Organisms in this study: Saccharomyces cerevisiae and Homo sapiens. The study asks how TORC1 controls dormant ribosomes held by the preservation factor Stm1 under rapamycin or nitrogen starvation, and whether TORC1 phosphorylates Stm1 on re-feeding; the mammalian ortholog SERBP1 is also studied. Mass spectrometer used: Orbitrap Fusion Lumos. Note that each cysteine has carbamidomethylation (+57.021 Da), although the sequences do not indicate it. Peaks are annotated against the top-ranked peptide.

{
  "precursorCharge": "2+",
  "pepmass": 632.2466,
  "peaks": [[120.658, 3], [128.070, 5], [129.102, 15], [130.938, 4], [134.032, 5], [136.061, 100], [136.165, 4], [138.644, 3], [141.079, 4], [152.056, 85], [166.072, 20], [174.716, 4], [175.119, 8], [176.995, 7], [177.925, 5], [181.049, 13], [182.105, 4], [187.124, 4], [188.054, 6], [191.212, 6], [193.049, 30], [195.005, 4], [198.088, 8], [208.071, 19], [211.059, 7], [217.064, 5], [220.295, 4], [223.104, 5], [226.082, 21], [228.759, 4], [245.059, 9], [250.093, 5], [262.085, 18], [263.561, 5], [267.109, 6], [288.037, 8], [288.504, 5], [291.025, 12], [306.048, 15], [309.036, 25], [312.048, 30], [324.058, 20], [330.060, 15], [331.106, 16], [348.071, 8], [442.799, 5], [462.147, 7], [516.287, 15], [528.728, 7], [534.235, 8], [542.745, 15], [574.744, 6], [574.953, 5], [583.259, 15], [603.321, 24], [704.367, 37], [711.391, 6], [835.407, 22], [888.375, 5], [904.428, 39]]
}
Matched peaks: 904.428 [y9-H3PO4], 704.367 [y7], 603.321 [y6], 835.407 [y8], 262.085 [b2], 331.106 [b3-H3PO4], 516.287 [y5], 583.259 [prec-H3PO4++], 245.059 [b2-NH3], 198.088 [b2-CH4SO], 175.119 [y1], 462.147 [b4-H3PO4]
Proposed peptide: M[+15.9949]NS[+79.9663]MTSGANVR, probability 99%
PTMs: oxidation on M1 and phosphorylation on S3; Theoretical neutral mass: 1262.4785 Da; Precursor mass error: +0.1 ppm; Share of listed intensity explained: 26%; Residues the ladder does not order: M1-N2, G7-V10